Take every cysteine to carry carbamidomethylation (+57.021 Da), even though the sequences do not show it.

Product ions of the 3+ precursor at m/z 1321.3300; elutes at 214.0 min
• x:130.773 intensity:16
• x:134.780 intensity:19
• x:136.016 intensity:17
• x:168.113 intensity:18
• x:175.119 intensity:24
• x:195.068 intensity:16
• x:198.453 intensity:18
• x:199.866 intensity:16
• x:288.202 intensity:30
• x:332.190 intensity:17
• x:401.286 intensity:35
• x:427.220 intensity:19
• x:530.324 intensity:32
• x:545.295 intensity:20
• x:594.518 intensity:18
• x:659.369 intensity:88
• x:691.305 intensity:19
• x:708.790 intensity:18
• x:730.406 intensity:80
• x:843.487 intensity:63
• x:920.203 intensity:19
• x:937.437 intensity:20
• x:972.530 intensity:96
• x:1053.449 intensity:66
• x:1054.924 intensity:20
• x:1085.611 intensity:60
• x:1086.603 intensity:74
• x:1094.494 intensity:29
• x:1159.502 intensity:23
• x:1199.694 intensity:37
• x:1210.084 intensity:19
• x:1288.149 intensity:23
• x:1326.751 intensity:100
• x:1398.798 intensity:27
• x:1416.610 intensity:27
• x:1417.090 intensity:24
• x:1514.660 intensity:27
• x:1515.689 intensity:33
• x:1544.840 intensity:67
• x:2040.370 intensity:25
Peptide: MIVMASHMQ[Deamidated]EQEVGDGTNFVLVFAGALLELAEELLR, 70%; alternatively MIVMASHMQEQEVGDGTNFVLVFAGALLELAEELLR picked at isotope +1, 10%; alternatively MIVMASHMQEQ[Deamidated]EVGDGTNFVLVFAGALLELAEELLR, 5%
Taxon: Homo sapiens
Peaks accounted for for the first candidate:
- y1, 175.119
- y2, 288.202
- y3, 401.286
- y4, 530.324
- y5, 659.369
- b12(2+), 708.790
- y6, 730.406
- y7, 843.487
- y8, 972.530
- y9, 1085.611
- b20-H2O(2+), 1094.494
- b10, 1159.502
- y12, 1326.751
- b12, 1416.610
- b13, 1515.689
- y14, 1544.840

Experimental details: The analysed material came from Homo sapiens. The sample: material: prostate tissue, FFPE radical prostatectomy; method: Super-SILAC spike-in standard, Q Exactive; extract: whole cell protein extract, FASP digest, SAX fractionation. The proteins were cleaved with trypsin. Peptides were fragmented with HCD.